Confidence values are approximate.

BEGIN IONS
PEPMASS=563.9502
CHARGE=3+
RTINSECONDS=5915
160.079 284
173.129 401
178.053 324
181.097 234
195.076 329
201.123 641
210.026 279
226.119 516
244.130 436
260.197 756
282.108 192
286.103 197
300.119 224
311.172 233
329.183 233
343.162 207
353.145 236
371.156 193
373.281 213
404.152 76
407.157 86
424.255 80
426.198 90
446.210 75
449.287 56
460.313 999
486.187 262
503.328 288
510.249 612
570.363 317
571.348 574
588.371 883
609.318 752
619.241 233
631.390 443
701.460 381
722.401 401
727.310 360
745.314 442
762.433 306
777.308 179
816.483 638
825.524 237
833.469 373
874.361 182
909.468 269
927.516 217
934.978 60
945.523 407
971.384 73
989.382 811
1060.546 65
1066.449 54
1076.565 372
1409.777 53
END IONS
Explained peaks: 260.20 [y2 +LK], 373.28 [y3 +L], 460.31 [y4 +S], 588.37 [y5 +Q], 701.46 [y6 +L], 816.48 [y7 +D], 945.52 [y8 +E], 1076.57 [y9 +M], 300.12 [b3 +(-17.03)-QTS], 371.16 [b4 +A], 486.19 [b5 +D], 745.31 [b7 +KM], 874.36 [b8 +E], 989.38 [b9 +D], 570.36 [y5-18], 571.35 [y5-17], 927.52 [y8-18], 195.08 [b2-18], 282.11 [b3-18], 353.15 [b4-18], 727.31 [b7-18], 971.38 [b9-18], 343.16 [a4], 173.13 [internal-SL-28], 201.12 [internal-SL], 244.13 [internal-DK], 311.17 [internal-LQS-18], 329.18 [internal-LQS], 446.21 [internal-ADKM]
Suggested sequence: (-17.03)-QTSADKMEDLQSLLK
How sure: confident
Chemical formula: C71H120N18O27S | Calculated mass: 1688.8291 Da | Mass error: -0.2 ppm | Intensity explained: 63% | Cleavages seen: 11 of 14 | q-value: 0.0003 | From protein: Leucine-rich repeat-containing protein DDB_G0290503 isoform X1 (LOC106569441, A0ABM3CUI0) | Organism: Salmo salar

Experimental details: Origin (species): Salmo salar. Atlantic salmon were fed a fishmeal control diet or diets with soybean meal and/or Candida utilis yeast to study distal intestine responses and plasma proteome changes. Plasma from four fish per diet (fishmeal, soybean meal, soybean meal plus 200 g/kg C. utilis, fishmeal plus 200 g/kg C. utilis) was sampled after 30 days of feeding and analysed by label-free proteomics. Sample conditions: material: blood plasma. Enzyme: trypsin. These spectra were measured on Q Exactive.